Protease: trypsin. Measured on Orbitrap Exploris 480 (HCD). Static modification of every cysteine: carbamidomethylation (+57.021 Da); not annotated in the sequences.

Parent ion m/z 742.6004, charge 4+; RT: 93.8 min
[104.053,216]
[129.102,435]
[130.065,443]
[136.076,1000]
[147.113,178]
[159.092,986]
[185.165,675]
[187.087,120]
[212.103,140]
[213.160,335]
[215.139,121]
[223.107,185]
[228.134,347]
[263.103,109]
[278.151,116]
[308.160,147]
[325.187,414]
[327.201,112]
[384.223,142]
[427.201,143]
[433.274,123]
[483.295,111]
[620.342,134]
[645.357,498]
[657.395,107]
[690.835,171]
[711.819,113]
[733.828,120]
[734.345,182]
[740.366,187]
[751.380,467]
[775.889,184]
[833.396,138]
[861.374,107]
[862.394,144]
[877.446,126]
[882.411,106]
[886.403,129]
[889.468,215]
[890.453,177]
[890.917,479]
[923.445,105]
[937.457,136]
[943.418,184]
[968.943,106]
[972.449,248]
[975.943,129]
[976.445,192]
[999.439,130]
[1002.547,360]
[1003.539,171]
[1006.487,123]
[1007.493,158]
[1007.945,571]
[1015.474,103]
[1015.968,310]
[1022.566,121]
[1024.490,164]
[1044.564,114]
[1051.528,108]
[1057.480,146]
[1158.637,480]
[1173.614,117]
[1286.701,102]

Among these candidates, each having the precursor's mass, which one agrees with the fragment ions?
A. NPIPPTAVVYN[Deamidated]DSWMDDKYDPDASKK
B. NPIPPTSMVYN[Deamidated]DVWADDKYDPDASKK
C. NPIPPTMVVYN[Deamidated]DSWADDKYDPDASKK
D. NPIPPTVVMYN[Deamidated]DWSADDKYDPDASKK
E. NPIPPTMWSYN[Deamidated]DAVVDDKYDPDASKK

The answer is NPIPPTMWSYN[Deamidated]DAVVDDKYDPDASKK, option E. Matched b and y ions stand at 8 for A, 9 for B, 9 for C, 8 for D and 18 for E.

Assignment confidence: highly likely, 95%
Annotated peaks: {"y1": 147.113, "y4": 433.274, "y6": 645.357, "y8": 923.445, "y9": 1051.528, "y12^2": 690.835, "y13^2": 740.366, "y14^2": 775.889, "y15^2": 833.396, "y16^2": 890.917, "y17^2": 972.449, "y18^2": 1015.968, "b2": 212.103, "b3": 325.187, "b6": 620.342, "b7": 751.380, "b8": 937.457, "b9": 1024.490, "y1-H2O": 129.102, "y16-NH3^2": 882.411, "b3-NH3": 308.160, "b7-NH3": 734.345, "b9-H2O": 1006.487, "internal-PPTM": 427.201, "imm(M)": 104.053, "imm(Y)": 136.076, "imm(W)": 159.092}